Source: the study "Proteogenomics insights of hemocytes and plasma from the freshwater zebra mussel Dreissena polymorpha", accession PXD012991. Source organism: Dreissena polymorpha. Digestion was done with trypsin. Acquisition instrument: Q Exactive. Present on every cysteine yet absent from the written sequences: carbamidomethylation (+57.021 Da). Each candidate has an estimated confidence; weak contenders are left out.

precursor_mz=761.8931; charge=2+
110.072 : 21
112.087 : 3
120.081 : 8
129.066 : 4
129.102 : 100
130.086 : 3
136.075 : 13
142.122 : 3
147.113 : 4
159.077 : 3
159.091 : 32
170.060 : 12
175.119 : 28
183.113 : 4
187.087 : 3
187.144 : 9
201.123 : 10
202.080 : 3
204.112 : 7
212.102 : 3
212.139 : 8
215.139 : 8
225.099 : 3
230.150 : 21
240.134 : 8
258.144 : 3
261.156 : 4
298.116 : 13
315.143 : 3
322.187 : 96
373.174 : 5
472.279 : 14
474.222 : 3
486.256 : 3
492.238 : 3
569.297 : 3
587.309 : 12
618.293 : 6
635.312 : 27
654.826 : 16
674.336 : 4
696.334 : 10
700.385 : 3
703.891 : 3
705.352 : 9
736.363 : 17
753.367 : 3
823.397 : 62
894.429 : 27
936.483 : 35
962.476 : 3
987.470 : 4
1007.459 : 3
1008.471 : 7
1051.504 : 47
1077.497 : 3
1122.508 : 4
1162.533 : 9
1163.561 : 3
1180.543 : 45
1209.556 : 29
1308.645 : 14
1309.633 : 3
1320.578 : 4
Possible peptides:
- ITKEDISTPTDFR	0.99
Modifications: none
Molecular formula: C66H107N17O24
Error: +2.7 ppm
Bonds covered: 10 of 12
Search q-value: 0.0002
Measured neutral mass: 1521.772 Da
Fragment annotation: {"y1": 175.119, "y2": 322.187, "y5": 635.312, "y6": 736.363, "y7": 823.397, "y8": 936.483, "y9": 1051.504, "y10": 1180.543, "y11": 1308.645, "y11²⁺": 654.826, "y12²⁺": 705.352, "b2": 215.139, "b4": 472.279, "b5": 587.309, "b6": 700.385, "y5-NH3": 618.293, "y10-H2O": 1162.533, "y12-H2O²⁺": 696.334, "b5-H2O": 569.297, "a2": 187.144, "precursor-NH3²⁺": 753.367, "internal IS-H2O": 183.113, "internal IS": 201.123, "internal TK-H2O": 212.139, "internal TK": 230.150, "internal KE-H2O": 240.134, "internal KE": 258.144, "internal KED": 373.174, "internal TKED": 474.222, "internal KEDI": 486.256, "imm. R-NH3": 112.087, "imm. F": 120.081}